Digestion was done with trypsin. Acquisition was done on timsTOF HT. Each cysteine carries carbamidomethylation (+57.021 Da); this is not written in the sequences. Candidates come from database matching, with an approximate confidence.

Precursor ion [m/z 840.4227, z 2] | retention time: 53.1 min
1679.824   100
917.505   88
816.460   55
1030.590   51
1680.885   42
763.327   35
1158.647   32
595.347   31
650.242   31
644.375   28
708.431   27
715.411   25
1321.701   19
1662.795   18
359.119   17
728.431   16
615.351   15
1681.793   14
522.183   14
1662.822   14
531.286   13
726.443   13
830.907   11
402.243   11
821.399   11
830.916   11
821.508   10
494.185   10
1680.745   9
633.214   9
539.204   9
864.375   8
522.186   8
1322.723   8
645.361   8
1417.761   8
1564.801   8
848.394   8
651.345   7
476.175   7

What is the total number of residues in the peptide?
Residue count: 15.

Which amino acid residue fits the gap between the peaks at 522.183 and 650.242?
The step is 128.059; glutamine (Q) has residue mass 128.059 and matches it.

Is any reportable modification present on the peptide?
Yes. On the peptide: deamidation on N1.

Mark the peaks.
402.243,y3 +NLR
531.286,y4 +E
644.375,y5 +L
715.411,y6 +A
816.460,y7 +T
917.505,y8 +T
1030.590,y9 +L
1158.647,y10 +Q
1321.701,y11 +Y
1564.801,y14 +GGE
359.119,b4
522.183,b5 +Y
650.242,b6 +Q
763.327,b7 +L
864.375,b8 +T
633.214,b6-NH3
494.185,a5
1679.824,prec

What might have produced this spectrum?
N[+0.9840]GGEYQLTTALENLR - 0.98